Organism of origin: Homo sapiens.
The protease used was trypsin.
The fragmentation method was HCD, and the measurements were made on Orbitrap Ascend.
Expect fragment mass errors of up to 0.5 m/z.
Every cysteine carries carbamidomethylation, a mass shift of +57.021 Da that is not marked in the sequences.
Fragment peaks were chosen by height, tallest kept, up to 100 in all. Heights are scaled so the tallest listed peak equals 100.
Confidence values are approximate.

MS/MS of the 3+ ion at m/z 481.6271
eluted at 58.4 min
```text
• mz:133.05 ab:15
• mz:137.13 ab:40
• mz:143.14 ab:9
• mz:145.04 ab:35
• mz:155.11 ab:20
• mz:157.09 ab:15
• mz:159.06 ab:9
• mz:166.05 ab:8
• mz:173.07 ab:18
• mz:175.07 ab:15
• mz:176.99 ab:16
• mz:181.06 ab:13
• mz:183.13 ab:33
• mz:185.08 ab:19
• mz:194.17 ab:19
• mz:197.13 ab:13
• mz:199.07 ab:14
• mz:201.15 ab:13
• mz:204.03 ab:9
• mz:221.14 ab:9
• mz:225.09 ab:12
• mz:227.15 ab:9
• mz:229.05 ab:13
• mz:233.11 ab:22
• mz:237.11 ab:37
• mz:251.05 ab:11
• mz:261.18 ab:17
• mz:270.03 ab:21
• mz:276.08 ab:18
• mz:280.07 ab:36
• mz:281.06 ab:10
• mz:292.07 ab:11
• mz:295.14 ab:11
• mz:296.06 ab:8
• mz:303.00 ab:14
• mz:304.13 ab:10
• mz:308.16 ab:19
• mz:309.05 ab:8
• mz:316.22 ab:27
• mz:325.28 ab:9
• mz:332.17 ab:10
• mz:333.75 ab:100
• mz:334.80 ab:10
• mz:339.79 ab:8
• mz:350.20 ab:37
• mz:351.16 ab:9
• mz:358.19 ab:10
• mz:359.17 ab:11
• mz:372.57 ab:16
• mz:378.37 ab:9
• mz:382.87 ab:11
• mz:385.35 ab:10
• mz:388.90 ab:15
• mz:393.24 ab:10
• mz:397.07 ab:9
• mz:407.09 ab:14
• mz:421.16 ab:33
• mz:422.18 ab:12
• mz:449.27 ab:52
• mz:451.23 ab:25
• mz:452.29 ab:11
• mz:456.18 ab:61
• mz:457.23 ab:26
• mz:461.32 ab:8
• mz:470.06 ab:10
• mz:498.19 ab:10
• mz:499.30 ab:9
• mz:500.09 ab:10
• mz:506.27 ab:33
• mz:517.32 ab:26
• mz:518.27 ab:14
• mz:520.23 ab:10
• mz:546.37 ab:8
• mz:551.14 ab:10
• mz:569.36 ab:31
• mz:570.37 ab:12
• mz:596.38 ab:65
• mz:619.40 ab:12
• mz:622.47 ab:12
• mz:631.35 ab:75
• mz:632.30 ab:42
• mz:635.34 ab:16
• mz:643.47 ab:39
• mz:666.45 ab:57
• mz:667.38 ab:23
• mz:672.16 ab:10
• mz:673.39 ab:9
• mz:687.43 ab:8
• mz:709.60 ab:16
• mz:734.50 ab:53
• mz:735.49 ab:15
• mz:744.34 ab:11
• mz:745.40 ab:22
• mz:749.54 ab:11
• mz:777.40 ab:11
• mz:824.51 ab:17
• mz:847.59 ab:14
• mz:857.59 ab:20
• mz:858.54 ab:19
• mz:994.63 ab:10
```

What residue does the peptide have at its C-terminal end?
The residue is lysine (K).

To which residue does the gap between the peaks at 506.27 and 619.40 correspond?
Peak-to-peak difference 113.13; matches leucine or isoleucine (L/I), residue mass 113.08.

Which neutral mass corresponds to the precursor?
With 1.00728 as the proton mass, (m/z − 1.00728) × 3 = 1441.859 Da.

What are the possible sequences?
{"VHLVGIDIFTGK(+8)K(+8)": 0.99}

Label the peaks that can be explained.
* 155.11 = y1
* 596.38 = y5
* 824.51 = y7
* 237.11 = b2
* 350.20 = b3
* 506.27 = b5
* 619.40 = b6
* 734.50 = b7
* 137.13 = y1-H2O
* 225.09 = b4^2+ or y4^2+
* 449.27 = y4 or b4
* 994.63 = y9 or b9
* 351.16 = b3 iso1
* 735.49 = b7 iso1

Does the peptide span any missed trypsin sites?
Zero missed sites.

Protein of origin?
Eukaryotic translation initiation factor 5A-1 (EIF5A, P63241), residues 56 to 68 (shared; other genes: 2).

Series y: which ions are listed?
y1, y5 and y7.

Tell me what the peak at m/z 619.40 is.
m/z 619.40 corresponds to b6, i.e. the first 6 residues (VHLVGI), charge 1+.